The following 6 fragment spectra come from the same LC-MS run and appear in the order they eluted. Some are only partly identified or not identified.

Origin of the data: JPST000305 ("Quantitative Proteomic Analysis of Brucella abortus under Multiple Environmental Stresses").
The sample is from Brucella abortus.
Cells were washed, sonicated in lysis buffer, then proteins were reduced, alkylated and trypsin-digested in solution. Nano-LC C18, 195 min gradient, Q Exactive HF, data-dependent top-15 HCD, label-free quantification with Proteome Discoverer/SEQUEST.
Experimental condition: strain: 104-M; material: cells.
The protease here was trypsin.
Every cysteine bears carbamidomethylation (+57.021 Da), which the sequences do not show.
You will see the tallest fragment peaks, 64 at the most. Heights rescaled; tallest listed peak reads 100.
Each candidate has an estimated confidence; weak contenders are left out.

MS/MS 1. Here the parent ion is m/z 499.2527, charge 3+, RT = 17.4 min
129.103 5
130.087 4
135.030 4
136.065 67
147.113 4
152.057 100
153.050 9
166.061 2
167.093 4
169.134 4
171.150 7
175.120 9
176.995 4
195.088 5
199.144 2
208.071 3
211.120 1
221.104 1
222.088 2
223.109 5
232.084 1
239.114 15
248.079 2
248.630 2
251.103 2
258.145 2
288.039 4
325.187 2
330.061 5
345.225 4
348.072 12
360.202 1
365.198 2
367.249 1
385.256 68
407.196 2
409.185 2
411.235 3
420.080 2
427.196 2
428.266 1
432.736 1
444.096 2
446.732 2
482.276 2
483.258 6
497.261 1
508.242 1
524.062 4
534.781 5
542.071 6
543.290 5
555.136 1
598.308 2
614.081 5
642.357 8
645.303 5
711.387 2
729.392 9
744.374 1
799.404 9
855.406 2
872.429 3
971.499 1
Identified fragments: {"y(1)+": 147.113, "y(3)+": 407.196, "y(4)+": 508.242, "y(5)+": 645.303, "y(6)+": 744.374, "y(7)+": 872.429, "y(8)+": 971.499, "y(9)++": 534.781, "b(2)+": 239.114, "b(4)+": 427.196, "y(1)-H2O+": 129.103, "y(1)-NH3+": 130.087, "y(2)-H2O+": 258.145, "y(7)-NH3+": 855.406, "b(2)-H2O+": 221.104, "b(4)-H2O+": 409.185, "a(2)+": 211.120}
Proposed peptide: THTSPVQVHTMEK as its M+1 isotope (fairly high, 90%)
Elemental formula: C63H103N19O21S
Intensity explained: 12%
Species: Brucella abortus
Precursor neutral mass: 1494.736 Da (M+1 peak)

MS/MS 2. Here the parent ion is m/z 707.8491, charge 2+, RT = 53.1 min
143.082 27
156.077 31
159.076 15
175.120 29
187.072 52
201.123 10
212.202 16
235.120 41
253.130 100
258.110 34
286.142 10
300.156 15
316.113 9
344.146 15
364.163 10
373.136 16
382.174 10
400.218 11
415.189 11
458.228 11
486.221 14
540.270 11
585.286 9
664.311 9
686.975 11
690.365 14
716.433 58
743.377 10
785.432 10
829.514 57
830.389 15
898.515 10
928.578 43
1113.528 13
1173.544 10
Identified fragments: {"y(1)+": 156.077, "y(2)+": 253.130, "y(3)+": 382.174, "y(6)+": 743.377, "y(10)+": 1173.544, "b(2)+": 143.082, "b(5)+": 486.221, "b(6)+": 585.286, "y(2)-H2O+": 235.120, "y(3)-H2O+": 364.163, "a(5)+": 458.228, "int AVD": 286.142, "int VDE": 344.146}
Proposed peptide: AAVDEVSFTIEPH (high, 99%)
Elemental formula: C63H95N15O22
Intensity explained: 39%
Species: Brucella abortus
Precursor neutral mass: 1413.684 Da

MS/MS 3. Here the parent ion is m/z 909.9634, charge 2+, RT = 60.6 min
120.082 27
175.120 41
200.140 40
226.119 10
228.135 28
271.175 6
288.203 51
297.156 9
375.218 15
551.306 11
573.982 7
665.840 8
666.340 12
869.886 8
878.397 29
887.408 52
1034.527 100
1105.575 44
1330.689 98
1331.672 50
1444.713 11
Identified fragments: {"y(1)+": 175.120, "y(2)+": 288.203, "y(9)+": 1034.527, "y(10)+": 1105.575, "y(12)+": 1330.689, "y(12)++": 665.840, "b(2)+": 228.135, "b(13)+": 1444.713, "y(2)-NH3+": 271.175, "a(2)+": 200.140, "int PQ": 226.119, "int PQA": 297.156, "immonium F": 120.082, "y(12)++ isotope": 666.340}
Proposed peptide: NLFNPQAPAQTFDSIR (fairly high, 90%)
Elemental formula: C81H123N23O25
Intensity explained: 74%
Species: Brucella abortus
Precursor neutral mass: 1817.912 Da

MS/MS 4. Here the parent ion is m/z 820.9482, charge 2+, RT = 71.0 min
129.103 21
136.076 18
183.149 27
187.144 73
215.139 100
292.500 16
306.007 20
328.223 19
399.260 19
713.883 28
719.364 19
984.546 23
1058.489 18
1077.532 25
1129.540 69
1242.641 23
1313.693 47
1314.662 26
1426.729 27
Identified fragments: {"y(9)+": 1129.540, "y(10)+": 1242.641, "y(11)+": 1313.693, "y(12)+": 1426.729, "y(12)++": 713.883, "b(2)+": 215.139, "b(3)+": 328.223, "b(4)+": 399.260, "y(1)-H2O+": 129.103, "y(6)-H2O+": 719.364, "a(2)+": 187.144, "immonium Y": 136.076}
Proposed peptide: TLLALIEQEGLYQK, carrying a sodium ion in place of a proton (+21.982 Da) at an undetermined site (low, 40%)
Precursor neutral mass: 1639.882 Da

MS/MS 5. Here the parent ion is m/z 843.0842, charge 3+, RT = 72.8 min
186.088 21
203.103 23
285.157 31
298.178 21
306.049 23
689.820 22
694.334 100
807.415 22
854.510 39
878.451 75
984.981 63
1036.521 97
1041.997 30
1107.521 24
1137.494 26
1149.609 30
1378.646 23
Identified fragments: {"y(5)+": 694.334, "y(6)+": 807.415, "y(7)+": 878.451, "y(9)+": 1036.521, "y(10)+": 1149.609, "y(17)++": 984.981, "y(18)++": 1041.997, "b(2)+": 203.103, "b(10)+": 1137.494, "b(12)+": 1378.646, "b(3)-H2O+": 298.178}
Proposed peptide: TTLENPEMQAQLLSAALPYMQR plus a sodium ion in place of a proton (+21.982 Da), site not determined (low, 40%)
Precursor neutral mass: 2526.231 Da

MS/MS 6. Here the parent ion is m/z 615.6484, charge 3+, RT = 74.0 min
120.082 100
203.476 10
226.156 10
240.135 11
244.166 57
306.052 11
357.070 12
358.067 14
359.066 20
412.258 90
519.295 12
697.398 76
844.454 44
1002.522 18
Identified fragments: {"y(2)+": 244.166, "y(4)+": 412.258, "y(7)+": 697.398, "y(8)+": 844.454, "y(10)+": 1002.522, "y(2)-H2O+": 226.156, "immonium F": 120.082}
Proposed peptide: EGLDSEVLSAFGIDPAPK (fairly high, 90%)
Elemental formula: C82H129N19O29
Intensity explained: 81%
Species: Brucella abortus
Precursor neutral mass: 1843.923 Da